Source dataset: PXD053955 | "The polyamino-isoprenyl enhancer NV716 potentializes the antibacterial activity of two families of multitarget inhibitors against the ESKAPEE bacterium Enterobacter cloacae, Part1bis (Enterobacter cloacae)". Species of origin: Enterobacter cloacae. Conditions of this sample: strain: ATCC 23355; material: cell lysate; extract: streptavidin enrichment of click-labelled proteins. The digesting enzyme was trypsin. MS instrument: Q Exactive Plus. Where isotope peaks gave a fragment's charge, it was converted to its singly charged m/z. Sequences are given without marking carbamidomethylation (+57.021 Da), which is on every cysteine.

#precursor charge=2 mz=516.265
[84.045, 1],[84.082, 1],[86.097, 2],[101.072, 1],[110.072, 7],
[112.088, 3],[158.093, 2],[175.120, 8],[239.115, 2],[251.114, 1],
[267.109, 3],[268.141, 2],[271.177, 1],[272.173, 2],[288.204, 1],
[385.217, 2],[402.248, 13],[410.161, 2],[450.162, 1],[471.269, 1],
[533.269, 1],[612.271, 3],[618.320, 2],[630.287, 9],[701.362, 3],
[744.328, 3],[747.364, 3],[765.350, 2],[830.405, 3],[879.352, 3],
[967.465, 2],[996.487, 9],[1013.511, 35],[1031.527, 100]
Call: QRETN[Deamidated]NLR
Chance of being right: 99%
Formula: C40H70N16O16 | Calculated mass: 1030.5156 Da | Explained intensity: 67% | Measured neutral mass: 1030.515 Da | Residues the ladder does not order: Q1-R2, T4-N5
Assigned peaks: 175.120 y1 | 288.204 y2 | 402.248 y3 | 618.320 y5 | 747.364 y6 | 630.287 b5 | 744.328 b6 | 158.093 y1-NH3 | 271.177 y2-NH3 | 385.217 y3-NH3 | 268.141 b2-NH3 | 612.271 b5-H2O | 101.072 a1 | 1031.527 parent | 84.045 imm(E-H2O) | 86.097 imm(L/I) | 112.088 imm(R-NH3)